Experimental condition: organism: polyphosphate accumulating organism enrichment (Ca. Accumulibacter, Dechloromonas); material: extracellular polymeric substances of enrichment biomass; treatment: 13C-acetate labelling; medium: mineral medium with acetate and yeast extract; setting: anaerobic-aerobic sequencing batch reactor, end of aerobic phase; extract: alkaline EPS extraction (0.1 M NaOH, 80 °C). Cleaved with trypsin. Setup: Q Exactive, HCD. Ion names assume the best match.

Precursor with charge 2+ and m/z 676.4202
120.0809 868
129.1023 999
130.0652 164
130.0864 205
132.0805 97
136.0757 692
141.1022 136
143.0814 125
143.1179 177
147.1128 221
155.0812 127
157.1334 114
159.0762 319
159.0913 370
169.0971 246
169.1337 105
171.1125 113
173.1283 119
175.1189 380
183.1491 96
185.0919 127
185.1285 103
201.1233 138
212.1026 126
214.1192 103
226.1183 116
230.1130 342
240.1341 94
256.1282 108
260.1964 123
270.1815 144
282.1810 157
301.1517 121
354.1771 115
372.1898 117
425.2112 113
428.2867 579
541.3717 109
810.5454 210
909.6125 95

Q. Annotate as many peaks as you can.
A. 147.1128 y(1) +K; 260.1964 y(2) +L; 428.2867 y(4) +PA; 541.3717 y(5) +L; 810.5454 y(8) +GLV; 909.6125 y(9) +V; 159.0762 b(2) +TG; 230.1130 b(3) +A; 301.1517 b(4) +A; 372.1898 b(5) +A; 129.1023 y(1)-H2O; 130.0864 y(1)-NH3; 212.1026 b(3)-H2O; 354.1771 b(5)-H2O; 425.2112 b(6)-H2O; 214.1192 internal AAA; 270.1815 internal VGL; 282.1810 internal LPA

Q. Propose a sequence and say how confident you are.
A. TGAAAAVGLVLPALK, 99%

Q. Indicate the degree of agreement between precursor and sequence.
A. The error is +1.7 ppm relative to the theoretical m/z of 676.4190.

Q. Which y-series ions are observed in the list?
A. y1, y2, y4, y5, y8 and y9.